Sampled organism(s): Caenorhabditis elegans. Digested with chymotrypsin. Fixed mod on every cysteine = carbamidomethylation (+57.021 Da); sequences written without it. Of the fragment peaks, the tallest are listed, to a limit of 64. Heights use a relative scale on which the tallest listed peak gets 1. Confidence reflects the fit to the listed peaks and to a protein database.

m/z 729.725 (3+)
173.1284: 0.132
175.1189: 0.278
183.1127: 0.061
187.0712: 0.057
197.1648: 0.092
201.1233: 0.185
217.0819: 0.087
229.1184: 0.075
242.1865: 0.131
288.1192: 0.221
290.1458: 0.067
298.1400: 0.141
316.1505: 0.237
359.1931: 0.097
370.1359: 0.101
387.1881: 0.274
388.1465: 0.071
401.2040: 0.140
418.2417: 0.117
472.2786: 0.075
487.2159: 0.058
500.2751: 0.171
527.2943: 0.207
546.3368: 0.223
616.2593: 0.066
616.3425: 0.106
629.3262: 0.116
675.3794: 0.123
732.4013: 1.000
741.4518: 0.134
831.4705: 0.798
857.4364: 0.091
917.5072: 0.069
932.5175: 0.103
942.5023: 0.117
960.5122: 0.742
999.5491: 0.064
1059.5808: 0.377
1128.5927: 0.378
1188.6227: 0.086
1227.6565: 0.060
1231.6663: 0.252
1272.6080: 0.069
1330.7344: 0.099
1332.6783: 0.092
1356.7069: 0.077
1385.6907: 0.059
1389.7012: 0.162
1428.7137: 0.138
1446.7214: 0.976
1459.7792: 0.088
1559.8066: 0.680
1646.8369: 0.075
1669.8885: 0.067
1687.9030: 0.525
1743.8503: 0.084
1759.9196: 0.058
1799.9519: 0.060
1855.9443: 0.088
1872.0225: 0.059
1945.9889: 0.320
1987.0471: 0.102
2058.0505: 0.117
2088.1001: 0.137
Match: KIGGGSEVEVGEKKDRVTDAL (90%)
Modifications: none
Calculated mass: 2186.1543 Da
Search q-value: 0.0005
Neutral mass: 2186.153 Da
Order taken from the database: K1-I2, G3-S6, G11-K13, K14-R16, V17-L21
Fragment ions: b2 = 242.1865, y4-H2O = 401.2040, y11 2+ = 616.3425, b7 = 629.3262, b9 = 857.4364, y8 = 917.5072, y11 = 1231.6663, y12 = 1330.7344, y13 = 1459.7792, b16 = 1669.8885, y15 = 1687.9030, y19 = 1945.9889